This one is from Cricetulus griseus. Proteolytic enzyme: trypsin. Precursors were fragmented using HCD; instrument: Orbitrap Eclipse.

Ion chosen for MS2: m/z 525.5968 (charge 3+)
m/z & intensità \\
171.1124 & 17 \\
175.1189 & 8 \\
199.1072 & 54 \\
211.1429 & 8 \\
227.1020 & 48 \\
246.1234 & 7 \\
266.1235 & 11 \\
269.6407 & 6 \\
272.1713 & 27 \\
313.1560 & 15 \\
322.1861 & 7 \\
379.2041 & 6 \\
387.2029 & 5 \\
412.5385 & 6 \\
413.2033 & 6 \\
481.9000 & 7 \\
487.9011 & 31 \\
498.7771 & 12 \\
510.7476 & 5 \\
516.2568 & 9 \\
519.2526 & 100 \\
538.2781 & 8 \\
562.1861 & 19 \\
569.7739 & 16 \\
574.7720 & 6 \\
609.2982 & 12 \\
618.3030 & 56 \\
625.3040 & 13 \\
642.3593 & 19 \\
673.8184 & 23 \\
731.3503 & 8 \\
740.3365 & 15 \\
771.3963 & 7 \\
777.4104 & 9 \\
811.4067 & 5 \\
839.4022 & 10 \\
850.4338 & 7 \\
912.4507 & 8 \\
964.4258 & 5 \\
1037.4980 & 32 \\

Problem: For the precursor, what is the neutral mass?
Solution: The value is 1573.769 Da, the product of (m/z − 1.00728) and 3.

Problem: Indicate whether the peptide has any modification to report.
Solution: No, none.

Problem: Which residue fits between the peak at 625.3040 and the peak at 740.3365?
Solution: Gap of 115.0325 observed, consistent with residue mass 115.0269 for aspartate (D).

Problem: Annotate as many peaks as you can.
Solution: internal-PT-CO (171.1124) | y1 (175.1189) | internal-PT (199.1072) | b2 (211.1429) | internal-PE (227.1020) | y4^2+ (269.6407) | y2 (272.1713) | y5^2+ (313.1560) | y11^3+ (412.5385) | internal-PTVD (413.2033) | y13^3+ (487.9011) | y9-NH3^2+ (510.7476) | y9^2+ (519.2526) | b5 (538.2781) | y10^2+ (569.7739) | y11-H2O^2+ (609.2982) | y11^2+ (618.3030) | y5 (625.3040) | y12-H2O^2+ (673.8184) | y13^2+ (731.3503) | y6 (740.3365) | y7 (839.4022) | b10 (1037.4980)

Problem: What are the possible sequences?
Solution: IPEPTPTVDSHEPR, very strong, 99%